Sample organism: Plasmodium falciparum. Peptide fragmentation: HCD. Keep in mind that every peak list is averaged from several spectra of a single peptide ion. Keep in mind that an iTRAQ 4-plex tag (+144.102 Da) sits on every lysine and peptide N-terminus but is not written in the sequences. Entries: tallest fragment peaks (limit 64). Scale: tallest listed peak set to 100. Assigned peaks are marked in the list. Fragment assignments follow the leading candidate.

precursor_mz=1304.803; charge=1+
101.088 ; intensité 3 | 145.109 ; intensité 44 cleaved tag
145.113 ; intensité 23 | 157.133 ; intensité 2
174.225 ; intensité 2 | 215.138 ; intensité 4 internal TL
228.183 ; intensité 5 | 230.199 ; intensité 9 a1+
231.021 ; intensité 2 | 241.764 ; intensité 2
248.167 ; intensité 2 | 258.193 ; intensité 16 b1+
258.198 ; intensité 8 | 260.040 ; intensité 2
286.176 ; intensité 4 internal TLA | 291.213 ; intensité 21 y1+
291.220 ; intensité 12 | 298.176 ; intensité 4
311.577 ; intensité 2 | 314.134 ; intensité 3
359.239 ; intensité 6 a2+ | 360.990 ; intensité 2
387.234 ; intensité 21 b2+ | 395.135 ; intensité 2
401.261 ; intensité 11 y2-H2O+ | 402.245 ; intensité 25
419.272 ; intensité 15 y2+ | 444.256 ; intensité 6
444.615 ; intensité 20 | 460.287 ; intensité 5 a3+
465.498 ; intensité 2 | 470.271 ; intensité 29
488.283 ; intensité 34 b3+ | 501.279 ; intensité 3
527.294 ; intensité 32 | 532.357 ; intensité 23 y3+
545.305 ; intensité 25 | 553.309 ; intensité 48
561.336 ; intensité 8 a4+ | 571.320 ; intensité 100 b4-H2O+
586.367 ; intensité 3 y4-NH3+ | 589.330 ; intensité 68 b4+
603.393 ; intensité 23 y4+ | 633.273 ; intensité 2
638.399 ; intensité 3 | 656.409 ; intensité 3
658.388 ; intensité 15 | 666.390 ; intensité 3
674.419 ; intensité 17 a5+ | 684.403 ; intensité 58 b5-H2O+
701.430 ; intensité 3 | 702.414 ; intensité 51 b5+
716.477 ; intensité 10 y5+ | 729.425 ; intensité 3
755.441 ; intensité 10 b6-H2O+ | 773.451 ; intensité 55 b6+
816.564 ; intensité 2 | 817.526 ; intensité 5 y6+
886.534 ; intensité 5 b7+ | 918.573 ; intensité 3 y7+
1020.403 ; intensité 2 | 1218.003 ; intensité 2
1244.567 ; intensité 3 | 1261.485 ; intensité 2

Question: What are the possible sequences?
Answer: LETTLALQK [very high, 99%]